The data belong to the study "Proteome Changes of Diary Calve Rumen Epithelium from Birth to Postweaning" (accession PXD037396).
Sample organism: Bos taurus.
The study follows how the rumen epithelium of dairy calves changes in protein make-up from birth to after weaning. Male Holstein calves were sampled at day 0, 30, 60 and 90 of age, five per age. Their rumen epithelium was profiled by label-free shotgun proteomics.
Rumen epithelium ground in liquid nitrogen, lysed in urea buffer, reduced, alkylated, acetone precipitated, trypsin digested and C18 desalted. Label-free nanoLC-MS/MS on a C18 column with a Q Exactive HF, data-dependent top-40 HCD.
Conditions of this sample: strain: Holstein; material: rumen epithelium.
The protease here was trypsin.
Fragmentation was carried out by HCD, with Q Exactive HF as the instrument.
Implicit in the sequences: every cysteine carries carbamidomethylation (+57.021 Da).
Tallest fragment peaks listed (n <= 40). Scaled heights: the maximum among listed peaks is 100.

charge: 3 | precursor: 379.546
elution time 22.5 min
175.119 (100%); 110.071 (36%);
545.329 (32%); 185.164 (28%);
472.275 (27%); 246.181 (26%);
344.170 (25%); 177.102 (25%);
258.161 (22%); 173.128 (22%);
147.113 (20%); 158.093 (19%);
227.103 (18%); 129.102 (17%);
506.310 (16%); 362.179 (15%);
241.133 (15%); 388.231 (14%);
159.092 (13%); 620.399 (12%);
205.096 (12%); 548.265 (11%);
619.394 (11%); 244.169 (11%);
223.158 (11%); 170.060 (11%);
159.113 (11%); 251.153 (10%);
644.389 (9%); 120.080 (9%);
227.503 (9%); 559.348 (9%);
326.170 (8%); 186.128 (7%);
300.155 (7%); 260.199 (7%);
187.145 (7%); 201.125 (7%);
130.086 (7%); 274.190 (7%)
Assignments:
175.119: y1 +R
274.190: y2 +V
388.231: y3 +N
548.265: y4 +C
158.093: y1-NH3
186.128: b3-H2O++
120.080: imm F
Proposed sequence: KLFLSCNVR - 98%
PTMs: only the fixed ones | Theoretical neutral mass: 1135.6172 Da | Share of listed intensity explained: 24% | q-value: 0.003 | Organism: Bos taurus | Measured neutral mass: 1135.616 Da | Stretches of unproven order: K1-S5